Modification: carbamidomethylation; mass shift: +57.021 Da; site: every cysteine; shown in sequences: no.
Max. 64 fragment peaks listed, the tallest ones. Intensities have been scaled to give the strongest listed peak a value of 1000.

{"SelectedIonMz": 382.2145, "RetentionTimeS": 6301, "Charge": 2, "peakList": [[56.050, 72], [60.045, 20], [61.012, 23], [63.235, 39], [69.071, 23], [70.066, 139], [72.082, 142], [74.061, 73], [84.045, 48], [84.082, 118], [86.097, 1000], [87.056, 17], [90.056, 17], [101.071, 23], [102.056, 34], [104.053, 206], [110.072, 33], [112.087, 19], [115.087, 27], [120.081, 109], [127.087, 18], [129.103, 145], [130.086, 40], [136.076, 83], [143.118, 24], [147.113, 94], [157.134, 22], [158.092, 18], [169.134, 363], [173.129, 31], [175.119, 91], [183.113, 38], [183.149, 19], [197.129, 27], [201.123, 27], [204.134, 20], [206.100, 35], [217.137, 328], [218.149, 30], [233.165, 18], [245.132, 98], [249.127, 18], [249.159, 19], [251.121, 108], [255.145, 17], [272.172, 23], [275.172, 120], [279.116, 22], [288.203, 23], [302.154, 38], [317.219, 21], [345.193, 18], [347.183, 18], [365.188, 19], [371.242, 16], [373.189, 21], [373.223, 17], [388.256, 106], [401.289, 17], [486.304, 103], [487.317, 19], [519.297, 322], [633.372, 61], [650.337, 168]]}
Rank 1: LMMLGAK (prob. 99%)
Monoisotopic mass: 762.4132 Da; Precursor mass error: +1.6 ppm; Explained intensity: 57%; Residues whose order the peaks leave open: none
Peak assignments: K-NH3 immonium = 84.082 | L/I immonium = 86.097 | M immonium = 104.053 | y1-H2O+ = 129.103 | y1-NH3+ = 130.086 | y1+ = 147.113 | y2-NH3+ = 201.123 | a2+ = 217.137 | y2+ = 218.149 | b2+ = 245.132 | y3+ = 275.172 | internal MLG = 302.154 | internal MLGA = 373.189 | y4+ = 388.256 | y5+ = 519.297 | y6+ = 650.337

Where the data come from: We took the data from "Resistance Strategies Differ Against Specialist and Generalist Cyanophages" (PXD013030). The sample was digested using trypsin. MS/MS on Q Exactive, fragmentation by HCD.